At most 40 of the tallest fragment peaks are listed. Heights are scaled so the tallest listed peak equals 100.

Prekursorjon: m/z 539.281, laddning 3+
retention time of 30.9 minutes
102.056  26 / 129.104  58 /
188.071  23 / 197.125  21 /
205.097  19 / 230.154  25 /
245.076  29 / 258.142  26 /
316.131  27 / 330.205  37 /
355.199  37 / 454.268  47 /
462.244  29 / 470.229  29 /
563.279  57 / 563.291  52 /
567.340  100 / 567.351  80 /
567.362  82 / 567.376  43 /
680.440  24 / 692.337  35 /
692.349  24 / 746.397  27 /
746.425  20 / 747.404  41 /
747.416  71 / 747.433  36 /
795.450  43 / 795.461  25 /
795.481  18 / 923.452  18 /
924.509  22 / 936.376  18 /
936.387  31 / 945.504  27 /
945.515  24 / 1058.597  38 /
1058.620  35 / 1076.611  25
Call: IPVTGVLDEETKEW
Probability correct: 99%
Competing matches: none
Modified residues: none | Molecular formula: C73H114N16O25 | Calculated mass: 1614.8141 Da | Explained intensity: 33% | Protein match: Matrix metalloproteinase-15 (MMP15, P51511) | Residues: 92-105 | Organism: Homo sapiens | Neutral mass: 1614.821 Da | Order not shown by the fragments: I1-V6, K12-E13
Peak annotations:
| m/z | ion |
|---|---|
| 567.35 | b6 |
| 563.28 | y4 |
| 454.27 | internal-PVTGV |
| 355.20 | internal-PVTG |
| 692.34 | y5 |
| 936.39 | y7 |
| 462.24 | y3 |
| 316.13 | y2-H2O |
| 102.06 | Imm-E |
| 258.14 | internal-VTG |
| 795.46 | b8 |
| 680.44 | b7 |
| 924.51 | b9 |
| 205.10 | y1 |

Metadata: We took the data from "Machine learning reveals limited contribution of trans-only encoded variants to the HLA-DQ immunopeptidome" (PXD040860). The sample derives from Homo sapiens. A protease was not used on the sample before the peptides were measured. Measured on TripleTOF 5600.